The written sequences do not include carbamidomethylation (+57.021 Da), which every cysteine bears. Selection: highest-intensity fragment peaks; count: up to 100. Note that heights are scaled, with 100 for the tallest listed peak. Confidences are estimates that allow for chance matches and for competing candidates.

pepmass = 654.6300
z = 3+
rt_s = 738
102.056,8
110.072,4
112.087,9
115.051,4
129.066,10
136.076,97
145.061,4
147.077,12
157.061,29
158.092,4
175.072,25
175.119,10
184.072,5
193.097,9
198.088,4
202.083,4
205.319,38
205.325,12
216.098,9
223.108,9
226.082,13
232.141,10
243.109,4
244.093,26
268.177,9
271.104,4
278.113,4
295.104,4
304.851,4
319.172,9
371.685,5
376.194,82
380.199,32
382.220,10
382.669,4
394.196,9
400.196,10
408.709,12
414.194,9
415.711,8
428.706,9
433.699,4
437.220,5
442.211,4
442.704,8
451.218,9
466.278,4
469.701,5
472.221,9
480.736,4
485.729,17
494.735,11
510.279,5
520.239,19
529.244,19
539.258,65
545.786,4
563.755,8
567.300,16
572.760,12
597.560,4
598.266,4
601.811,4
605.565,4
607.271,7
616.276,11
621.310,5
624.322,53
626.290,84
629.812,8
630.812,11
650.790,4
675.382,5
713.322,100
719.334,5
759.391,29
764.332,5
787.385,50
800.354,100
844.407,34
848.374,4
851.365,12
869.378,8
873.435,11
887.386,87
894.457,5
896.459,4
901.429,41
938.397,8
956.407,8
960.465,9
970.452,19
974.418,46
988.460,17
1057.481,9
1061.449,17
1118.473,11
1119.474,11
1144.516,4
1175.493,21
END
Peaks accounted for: imm. R-NH3 (112.09); int(GG) (115.05); imm. Y (136.08); int(GS) (145.06); int(SS-CO) (147.08); int(SS-H2O) (157.06); y1-NH3 (158.09); int(SS) (175.07); y1 (175.12); int(GSG-H2O) (184.07); int(GSG) (202.08); y2 (232.14); int(QN) (243.11); int(GGY) (278.11); y3 (319.17); y4 (376.19); y5 (539.26); y6 (626.29); y7 (713.32); y8 (800.35); y9-H2O (869.38); y9 (887.39); y10-H2O (956.41); y10 (974.42); y11 (1061.45)
Potential peptides:
  PQNQGGYGVSSSSSSYGSGR: fairly confident, 90%
Modified residues: none
Molecular formula: C79H120N26O33
Monoisotopic mass: 1960.8511 Da
Intensity explained: 49%
Protein: Heterogeneous nuclear ribonucleoprotein A1-like 2 (HNRNPA1L2, Q32P51)
Precursor neutral mass: 1960.868 Da
Residues whose order the peaks leave open: P1-V9

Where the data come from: Sample from Homo sapiens. Conditions of this sample: strain: HEK293; material: cells; method: SILAC labelling; fraction: 05. Proteolysis: trypsin. The technique used to fragment the peptides was HCD.